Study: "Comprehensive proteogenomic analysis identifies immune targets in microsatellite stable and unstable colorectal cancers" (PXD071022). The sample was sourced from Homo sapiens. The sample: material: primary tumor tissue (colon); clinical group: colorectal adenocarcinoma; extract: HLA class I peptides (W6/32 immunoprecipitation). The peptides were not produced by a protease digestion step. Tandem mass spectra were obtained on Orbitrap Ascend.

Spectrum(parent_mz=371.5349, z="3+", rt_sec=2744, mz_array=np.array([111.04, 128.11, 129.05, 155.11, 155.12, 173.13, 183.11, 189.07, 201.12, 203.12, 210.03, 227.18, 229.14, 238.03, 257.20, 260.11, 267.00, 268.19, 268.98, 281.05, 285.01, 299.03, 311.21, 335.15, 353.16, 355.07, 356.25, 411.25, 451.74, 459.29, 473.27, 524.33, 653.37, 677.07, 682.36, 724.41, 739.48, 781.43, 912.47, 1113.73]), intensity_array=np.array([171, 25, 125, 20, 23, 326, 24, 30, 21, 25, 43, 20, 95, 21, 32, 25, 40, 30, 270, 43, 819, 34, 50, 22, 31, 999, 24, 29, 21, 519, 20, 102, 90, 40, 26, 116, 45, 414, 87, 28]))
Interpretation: TVMGAEIRHV (0.85); alternatively TVMGAELRHV (0.15)
The sequence fits with Ile and with Leu.
Elemental formula: C47H81N15O14S
Monoisotopic mass: 1111.5808 Da
Precursor mass error: +1.8 ppm
Matched intensity: 25%
Observed mass: 1111.583 Da
Peak identities (first sequence): 781.43 (y7+), 173.13 (a2+), 724.41 (y6+), 524.33 (y4+), 653.37 (y5+), 912.47 (y8+), 411.25 (y3+), 260.11 (internal MGA), 183.11 (b2-H2O+), 201.12 (b2+)